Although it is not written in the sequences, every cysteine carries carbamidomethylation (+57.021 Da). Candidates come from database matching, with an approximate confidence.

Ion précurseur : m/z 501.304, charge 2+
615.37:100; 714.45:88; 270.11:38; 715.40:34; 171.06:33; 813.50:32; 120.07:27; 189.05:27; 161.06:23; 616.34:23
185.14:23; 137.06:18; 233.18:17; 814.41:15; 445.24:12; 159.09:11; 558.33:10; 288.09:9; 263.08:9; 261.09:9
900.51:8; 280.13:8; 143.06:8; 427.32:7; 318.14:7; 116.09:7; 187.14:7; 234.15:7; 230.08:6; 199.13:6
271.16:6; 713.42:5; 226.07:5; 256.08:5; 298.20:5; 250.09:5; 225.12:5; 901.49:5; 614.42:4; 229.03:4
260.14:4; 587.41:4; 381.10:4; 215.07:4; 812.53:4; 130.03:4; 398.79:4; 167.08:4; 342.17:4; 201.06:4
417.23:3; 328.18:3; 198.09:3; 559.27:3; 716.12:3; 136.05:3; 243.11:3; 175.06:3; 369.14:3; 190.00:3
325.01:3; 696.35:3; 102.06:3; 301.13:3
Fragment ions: y1 +R[Label:13C(6)15N(4)] at 185.14; y2 +L at 298.20; y3 +F at 445.24; y4 +L at 558.33; y5 +G at 615.37; y6 +V at 714.45; y7 +V at 813.50; y8 +S at 900.51; b2 +TS at 189.05; b3 +V at 288.09; y1-H2O at 167.08; y2-H2O at 280.13; b2-H2O at 171.06; b3-H2O at 270.11; b4-H2O at 369.14; a2 at 161.06; a3 at 260.14; imm. F at 120.07; y4 isotope at 559.27; y5 isotope at 616.34; y6 isotope at 715.40; y7 isotope at 814.41; y8 isotope at 901.49
What it could be:
1. TSVVGLFLR[Label:13C(6)15N(4)] 99%
PTMs: a heavy SILAC label on R9
Explained intensity: 70%
Bond coverage: 8 of 8
Source protein: Anaphase-promoting complex subunit 5 (ANAPC5, Q9UJX4)
Location: 129-137
Residues whose order the peaks leave open: none

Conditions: The sample was sourced from Homo sapiens. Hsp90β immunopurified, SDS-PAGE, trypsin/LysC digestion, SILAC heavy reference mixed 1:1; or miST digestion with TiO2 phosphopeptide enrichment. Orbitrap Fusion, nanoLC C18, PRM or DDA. The mass spectrometer used for acquisition was Orbitrap Fusion. Fragment m/z values are accurate only to about 0.5.